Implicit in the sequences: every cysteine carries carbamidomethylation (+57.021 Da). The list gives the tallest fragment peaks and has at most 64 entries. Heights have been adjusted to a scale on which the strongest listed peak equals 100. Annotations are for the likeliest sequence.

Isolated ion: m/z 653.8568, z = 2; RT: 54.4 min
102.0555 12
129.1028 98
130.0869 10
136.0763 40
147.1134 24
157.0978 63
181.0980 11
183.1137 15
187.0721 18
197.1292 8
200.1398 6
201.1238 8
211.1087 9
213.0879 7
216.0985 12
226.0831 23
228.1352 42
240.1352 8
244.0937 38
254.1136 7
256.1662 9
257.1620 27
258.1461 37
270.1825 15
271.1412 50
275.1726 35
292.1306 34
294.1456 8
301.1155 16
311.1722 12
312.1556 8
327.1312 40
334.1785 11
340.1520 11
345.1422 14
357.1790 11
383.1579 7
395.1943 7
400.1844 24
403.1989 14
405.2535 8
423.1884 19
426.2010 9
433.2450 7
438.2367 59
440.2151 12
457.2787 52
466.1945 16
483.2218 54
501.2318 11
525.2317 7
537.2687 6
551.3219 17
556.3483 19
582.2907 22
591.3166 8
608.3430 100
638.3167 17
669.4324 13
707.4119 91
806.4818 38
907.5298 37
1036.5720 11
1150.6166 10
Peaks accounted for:
ion	m/z
y1	147.1134
y2	275.1726
y3	438.2367
y4	551.3219
y5	608.3430
y6	707.4119
y7	806.4818
y8	907.5298
y9	1036.5720
y10	1150.6166
b1	157.0978
b2	271.1412
b3	400.1844
b4	501.2318
y1-17	130.0869
y2-18	257.1620
y2-17	258.1461
y5-17	591.3166
b2-17	254.1136
b3-17	383.1579
b4-18	483.2218
b5-18	582.2907
a1	129.1028
internal-TV-18	183.1137
internal-TV	201.1238
internal-NE-28	216.0985
internal-NE-18	226.0831
internal-NE	244.0937
internal-VVG	256.1662
internal-VGL	270.1825
internal-YQ	292.1306
internal-NET-18	327.1312
internal-GLY	334.1785
internal-NET	345.1422
internal-VGLY	433.2450
E immonium	102.0555
Y immonium	136.0763
Suggested sequence: [+43.0058]-LNETVVGLYQK
Assignment confidence: near certain
Calculated mass: 1305.6929 Da
Explained intensity: 75%
Observed mass: 1305.699 Da
Stretches of unproven order: none

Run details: Species sampled: Homo sapiens. Frag. method: HCD.